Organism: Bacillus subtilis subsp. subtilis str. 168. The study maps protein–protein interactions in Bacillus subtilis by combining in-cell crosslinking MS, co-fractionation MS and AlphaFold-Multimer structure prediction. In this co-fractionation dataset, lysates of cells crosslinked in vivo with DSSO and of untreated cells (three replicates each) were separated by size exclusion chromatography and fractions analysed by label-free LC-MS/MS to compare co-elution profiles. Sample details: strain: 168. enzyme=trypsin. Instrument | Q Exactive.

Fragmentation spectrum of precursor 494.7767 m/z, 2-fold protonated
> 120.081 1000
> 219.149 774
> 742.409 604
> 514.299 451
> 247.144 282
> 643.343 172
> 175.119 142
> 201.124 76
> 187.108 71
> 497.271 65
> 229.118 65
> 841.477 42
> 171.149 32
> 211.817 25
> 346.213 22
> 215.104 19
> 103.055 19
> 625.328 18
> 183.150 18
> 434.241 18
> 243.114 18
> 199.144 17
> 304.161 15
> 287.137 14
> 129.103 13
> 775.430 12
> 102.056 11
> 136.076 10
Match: FVVEPLER 0.99
Chemical formula: C46H73N11O13 | Calculated monoisotopic mass: 987.5389 Da | Precursor error: -0.1 ppm | Protein: DNA-directed RNA polymerase subunit alpha (rpoA, P20429) | Protein positions: 23-30 | Taxon: Bacillus subtilis | Precursor neutral mass: 987.539 Da
Ions assigned:
mz,ion
102.056,Imm-E
120.081,Imm-F
171.149,VV-CO internal
175.119,y1
199.144,VV internal
201.124,VE-CO internal
219.149,a2
229.118,VE internal
247.144,b2
287.137,y2-NH3
304.161,y2
346.213,b3
497.271,y4-NH3
514.299,y4
625.328,y5-H2O
643.343,y5
742.409,y6
841.477,y7